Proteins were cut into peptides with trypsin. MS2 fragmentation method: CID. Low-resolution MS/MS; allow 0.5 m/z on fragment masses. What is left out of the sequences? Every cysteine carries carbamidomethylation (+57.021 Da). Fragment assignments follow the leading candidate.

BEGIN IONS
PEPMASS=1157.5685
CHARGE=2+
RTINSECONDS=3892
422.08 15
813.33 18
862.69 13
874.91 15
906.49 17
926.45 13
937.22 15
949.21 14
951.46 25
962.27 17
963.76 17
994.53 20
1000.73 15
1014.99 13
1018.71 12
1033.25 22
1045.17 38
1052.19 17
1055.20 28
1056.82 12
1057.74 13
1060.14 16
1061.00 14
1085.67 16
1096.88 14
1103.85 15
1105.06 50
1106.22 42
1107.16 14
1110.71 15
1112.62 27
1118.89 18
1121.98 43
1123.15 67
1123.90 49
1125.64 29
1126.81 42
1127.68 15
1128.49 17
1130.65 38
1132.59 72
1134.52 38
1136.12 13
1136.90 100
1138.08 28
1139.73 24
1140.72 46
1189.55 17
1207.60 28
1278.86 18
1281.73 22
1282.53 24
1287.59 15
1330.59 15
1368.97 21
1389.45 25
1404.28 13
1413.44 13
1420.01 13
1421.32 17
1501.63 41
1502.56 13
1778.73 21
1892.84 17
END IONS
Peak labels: 422.08 -> y3 +CDK, 813.33 -> y6 +YID, 926.45 -> y7 +L, 1125.64 -> y9 +AQ, 1281.73 -> y10 +R, 1057.74 -> y17^2, 1189.55 -> b10, 1501.63 -> b13 +AQL, 1892.84 -> b16 +YID, 1105.06 -> y18-18^2, 1502.56 -> b13 13C
Suggested sequence: SITLFVQEDRAQLYIDCDK - 0.90
Molecular formula: C101H160N26O34S
Calculated mass: 2313.1311 Da
Error: -3.7 ppm
Matched intensity: 16%
Backbone bonds with an ion: 6 of 18
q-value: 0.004
Order taken from the database: S1-I2, T3-D9, A11-Q12, Y14-D16, C17-K19